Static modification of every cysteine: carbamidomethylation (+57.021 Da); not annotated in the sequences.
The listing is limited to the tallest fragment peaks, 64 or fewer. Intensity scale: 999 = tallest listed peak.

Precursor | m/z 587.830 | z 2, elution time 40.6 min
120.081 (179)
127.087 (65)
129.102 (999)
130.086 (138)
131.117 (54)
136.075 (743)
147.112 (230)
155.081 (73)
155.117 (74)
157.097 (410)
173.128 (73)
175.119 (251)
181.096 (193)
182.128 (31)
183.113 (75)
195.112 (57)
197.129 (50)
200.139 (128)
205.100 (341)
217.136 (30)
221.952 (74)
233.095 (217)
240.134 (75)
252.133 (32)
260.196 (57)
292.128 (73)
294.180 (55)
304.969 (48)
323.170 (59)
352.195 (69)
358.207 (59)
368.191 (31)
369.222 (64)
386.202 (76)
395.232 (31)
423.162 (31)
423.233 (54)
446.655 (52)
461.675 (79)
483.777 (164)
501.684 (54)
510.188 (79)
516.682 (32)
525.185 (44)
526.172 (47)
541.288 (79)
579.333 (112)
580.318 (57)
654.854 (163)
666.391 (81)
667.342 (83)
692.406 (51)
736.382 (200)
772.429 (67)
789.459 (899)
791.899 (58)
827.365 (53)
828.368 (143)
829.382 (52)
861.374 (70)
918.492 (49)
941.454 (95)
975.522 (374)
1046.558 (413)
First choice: KAGEPLGVTFR
Assignment confidence: 99%
Elemental formula: C53H87N15O15
Calculated mass: 1173.6506 Da
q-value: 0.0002
Source protein: Protein PALS2 (Pals2, Q9JLB0)
Residues whose order the peaks leave open: L6-V8, T9-F10
Annotated peaks:
120.081 (179) [imm F]
127.087 (65) [none]
129.102 (999) [none]
130.086 (138) [none]
131.117 (54) [none]
136.075 (743) [none]
147.112 (230) [none]
155.081 (73) [none]
155.117 (74) [none]
157.097 (410) [none]
173.128 (73) [none]
175.119 (251) [y1]
181.096 (193) [none]
182.128 (31) [b2-H2O]
183.113 (75) [b2-NH3]
195.112 (57) [none]
197.129 (50) [none]
200.139 (128) [b2]
205.100 (341) [none]
217.136 (30) [none]
221.952 (74) [none]
233.095 (217) [none]
240.134 (75) [b3-NH3]
252.133 (32) [none]
260.196 (57) [none]
292.128 (73) [none]
294.180 (55) [none]
304.969 (48) [none]
323.170 (59) [none]
352.195 (69) [none]
358.207 (59) [a4]
368.191 (31) [b4-H2O]
369.222 (64) [none]
386.202 (76) [b4]
395.232 (31) [y7^2]
423.162 (31) [none]
423.233 (54) [y3]
446.655 (52) [none]
461.675 (79) [none]
483.777 (164) [none]
501.684 (54) [none]
510.188 (79) [none]
516.682 (32) [none]
525.185 (44) [none]
526.172 (47) [none]
541.288 (79) [none]
579.333 (112) [none]
580.318 (57) [none]
654.854 (163) [none]
666.391 (81) [none]
667.342 (83) [none]
692.406 (51) [y6]
736.382 (200) [none]
772.429 (67) [y7-NH3]
789.459 (899) [y7]
791.899 (58) [none]
827.365 (53) [none]
828.368 (143) [none]
829.382 (52) [none]
861.374 (70) [none]
918.492 (49) [y8]
941.454 (95) [none]
975.522 (374) [y9]
1046.558 (413) [y10]

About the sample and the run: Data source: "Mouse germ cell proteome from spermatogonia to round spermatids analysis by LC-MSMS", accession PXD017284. Sample origin: Mus musculus. Sample conditions: material: male germ cells; fraction: fraction 4. Cleavage enzyme: trypsin. Peptides were fragmented with HCD and the spectra were recorded on Q Exactive HF.